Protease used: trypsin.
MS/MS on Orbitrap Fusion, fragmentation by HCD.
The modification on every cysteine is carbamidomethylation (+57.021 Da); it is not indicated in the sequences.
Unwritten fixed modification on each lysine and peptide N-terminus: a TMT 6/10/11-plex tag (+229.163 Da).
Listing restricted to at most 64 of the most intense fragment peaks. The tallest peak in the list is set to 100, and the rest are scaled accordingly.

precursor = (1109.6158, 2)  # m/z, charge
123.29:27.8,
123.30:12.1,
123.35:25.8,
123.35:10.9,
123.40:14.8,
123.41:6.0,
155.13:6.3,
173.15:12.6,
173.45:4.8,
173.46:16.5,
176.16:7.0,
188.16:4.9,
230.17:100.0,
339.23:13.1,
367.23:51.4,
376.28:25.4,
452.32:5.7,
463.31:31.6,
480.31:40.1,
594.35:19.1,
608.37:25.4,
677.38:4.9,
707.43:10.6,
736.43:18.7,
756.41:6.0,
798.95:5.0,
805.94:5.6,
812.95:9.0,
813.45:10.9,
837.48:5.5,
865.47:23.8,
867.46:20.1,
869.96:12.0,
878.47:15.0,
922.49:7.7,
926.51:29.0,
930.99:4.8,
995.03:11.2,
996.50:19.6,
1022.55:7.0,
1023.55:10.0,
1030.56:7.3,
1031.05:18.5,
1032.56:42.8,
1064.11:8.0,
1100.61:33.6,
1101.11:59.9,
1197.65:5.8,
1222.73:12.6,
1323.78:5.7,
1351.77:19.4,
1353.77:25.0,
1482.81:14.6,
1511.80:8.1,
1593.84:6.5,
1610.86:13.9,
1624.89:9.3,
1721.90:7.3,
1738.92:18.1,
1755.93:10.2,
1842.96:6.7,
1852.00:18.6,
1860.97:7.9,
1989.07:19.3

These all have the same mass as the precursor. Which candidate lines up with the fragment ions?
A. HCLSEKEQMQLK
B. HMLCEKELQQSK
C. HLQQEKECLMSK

Chosen: C (HLQQEKECLMSK).

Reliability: confident, 99%
Fragment assignments: 230.17 -> cleaved tag | 339.23 -> a(1) | 367.23 -> b(1) | 376.28 -> y(1) | 452.32 -> a(2) | 463.31 -> y(2) | 480.31 -> b(2) | 594.35 -> y(3) | 608.37 -> b(3) | 677.38 -> y(7)^2 | 707.43 -> y(4) | 736.43 -> b(4) | 756.41 -> b(8)^2 | 805.94 -> y(9)^2 | 812.95 -> b(9)^2 | 813.45 -> b(9)^2 M+1 | 837.48 -> a(5) | 865.47 -> b(5) | 867.46 -> y(5) | 869.96 -> y(10)^2 | 878.47 -> b(10)^2 | 926.51 -> y(11)^2 | 996.50 -> y(6) | 1100.61 -> prec-H2O^2 | 1101.11 -> prec-NH3^2 | 1222.73 -> b(6) | 1323.78 -> a(7) | 1351.77 -> b(7) | 1353.77 -> y(7) | 1482.81 -> y(8) | 1511.80 -> b(8) | 1593.84 -> y(9)-NH3 | 1610.86 -> y(9) | 1624.89 -> b(9) | 1721.90 -> y(10)-NH3 | 1738.92 -> y(10) | 1755.93 -> b(10) | 1842.96 -> b(11) | 1852.00 -> y(11)